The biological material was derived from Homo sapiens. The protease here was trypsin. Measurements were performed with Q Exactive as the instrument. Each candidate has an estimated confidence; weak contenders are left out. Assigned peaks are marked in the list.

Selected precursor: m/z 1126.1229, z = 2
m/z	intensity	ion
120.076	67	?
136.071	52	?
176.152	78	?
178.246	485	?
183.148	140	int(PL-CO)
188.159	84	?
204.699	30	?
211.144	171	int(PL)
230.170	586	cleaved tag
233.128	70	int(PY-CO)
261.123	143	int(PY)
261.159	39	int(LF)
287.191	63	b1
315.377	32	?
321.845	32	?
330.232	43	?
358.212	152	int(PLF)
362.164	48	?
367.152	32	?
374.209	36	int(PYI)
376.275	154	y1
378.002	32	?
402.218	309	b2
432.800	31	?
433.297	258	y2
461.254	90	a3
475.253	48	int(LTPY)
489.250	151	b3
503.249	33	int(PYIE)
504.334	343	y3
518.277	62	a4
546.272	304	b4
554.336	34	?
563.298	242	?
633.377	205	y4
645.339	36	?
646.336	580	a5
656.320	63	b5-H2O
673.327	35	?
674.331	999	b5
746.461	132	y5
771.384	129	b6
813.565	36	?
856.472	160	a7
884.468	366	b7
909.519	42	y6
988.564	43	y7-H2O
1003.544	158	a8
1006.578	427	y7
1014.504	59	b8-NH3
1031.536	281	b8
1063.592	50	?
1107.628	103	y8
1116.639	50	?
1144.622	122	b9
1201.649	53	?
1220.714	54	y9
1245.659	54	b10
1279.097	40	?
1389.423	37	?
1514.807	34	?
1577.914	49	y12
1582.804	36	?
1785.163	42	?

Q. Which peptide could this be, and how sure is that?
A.
1. (tmt)-GDSGQPLFLTPYIEAGK(tmt) | very strong

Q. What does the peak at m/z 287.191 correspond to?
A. The peak at m/z 287.191 comes from b1, that is, the first residue (G), charge 1+.

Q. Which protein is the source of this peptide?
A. Probable serine carboxypeptidase CPVL (CPVL, Q9H3G5), residues 37 to 53.

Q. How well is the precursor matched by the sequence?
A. Error +0.5 ppm vs. calculated m/z 1126.1224.

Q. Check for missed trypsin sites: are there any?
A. Missed sites: 0.